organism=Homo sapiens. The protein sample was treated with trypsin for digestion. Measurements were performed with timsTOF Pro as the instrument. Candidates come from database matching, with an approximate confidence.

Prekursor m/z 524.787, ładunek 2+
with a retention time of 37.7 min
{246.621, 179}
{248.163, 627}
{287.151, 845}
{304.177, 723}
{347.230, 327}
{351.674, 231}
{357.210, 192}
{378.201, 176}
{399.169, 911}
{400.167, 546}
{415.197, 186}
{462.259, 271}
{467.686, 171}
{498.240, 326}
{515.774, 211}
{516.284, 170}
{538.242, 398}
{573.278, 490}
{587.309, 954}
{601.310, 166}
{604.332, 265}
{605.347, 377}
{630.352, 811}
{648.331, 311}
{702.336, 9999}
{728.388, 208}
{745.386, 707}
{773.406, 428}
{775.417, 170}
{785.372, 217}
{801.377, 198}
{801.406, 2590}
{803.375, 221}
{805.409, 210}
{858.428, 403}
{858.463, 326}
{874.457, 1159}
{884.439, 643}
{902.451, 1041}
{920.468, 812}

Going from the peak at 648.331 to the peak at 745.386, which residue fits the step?
The spacing of 97.055 matches proline (P), whose residue mass is 97.053.

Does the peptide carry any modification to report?
No, none to report.

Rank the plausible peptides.
FRPWDVTK - 99%

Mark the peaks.
b5 at 702.336, b6 at 801.406, a7 at 874.457, b7 at 902.451, b4 at 587.309, int PWD at 399.169, b2-17 at 287.151, b2 at 304.177, y6 at 745.386, b7-18 at 884.439, y2 at 248.163, a6 at 773.406, y3 at 347.230, int PWDV at 498.240, y5 at 648.331, y4 at 462.259, b5(2+) at 351.674, precursor-18(2+) at 515.774

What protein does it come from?
Ubiquitin-like modifier-activating enzyme 1 (UBA1, P22314), residues 519 to 526.